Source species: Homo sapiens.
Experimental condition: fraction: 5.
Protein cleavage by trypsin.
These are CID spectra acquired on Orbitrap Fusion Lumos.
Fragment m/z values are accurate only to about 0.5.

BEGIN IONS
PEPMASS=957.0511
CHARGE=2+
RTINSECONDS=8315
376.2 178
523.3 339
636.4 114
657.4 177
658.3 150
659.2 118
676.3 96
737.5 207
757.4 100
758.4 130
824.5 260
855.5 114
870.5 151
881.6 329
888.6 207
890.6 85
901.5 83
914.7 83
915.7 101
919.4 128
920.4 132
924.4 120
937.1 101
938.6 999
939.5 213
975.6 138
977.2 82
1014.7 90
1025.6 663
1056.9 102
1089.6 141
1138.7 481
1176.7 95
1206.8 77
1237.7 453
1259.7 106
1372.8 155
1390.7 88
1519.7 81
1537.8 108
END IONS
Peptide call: TLFSNIVLSGGSTLFK[TMT6plex] (prob. 99%)
Modifications: a TMT 6/10/11-plex tag on K16
Elemental formula: C86[13C]4H146N19[15N]O25
Mass error: +0.2 ppm
Share of listed intensity explained: 76%
Protein: Alpha-centractin (ACTR1A, P61163)
Protein positions: 293-308
Measured neutral mass: 1912.088 Da
Residues whose order the peaks leave open: T1-I6
Identified fragments: 376.2 -> y1, 523.3 -> y2, 636.4 -> y3, 676.3 -> b6, 737.5 -> y4, 757.4 -> b7-H2O, 758.4 -> b7-NH3, 824.5 -> y5, 870.5 -> b8-H2O, 881.6 -> y6, 888.6 -> b8, 938.6 -> y7, 939.5 -> y7 M+1, 975.6 -> b9, 1025.6 -> y8, 1089.6 -> b11, 1138.7 -> y9, 1176.7 -> b12, 1237.7 -> y10, 1259.7 -> b13-H2O, 1372.8 -> b14-H2O, 1390.7 -> b14, 1537.8 -> b15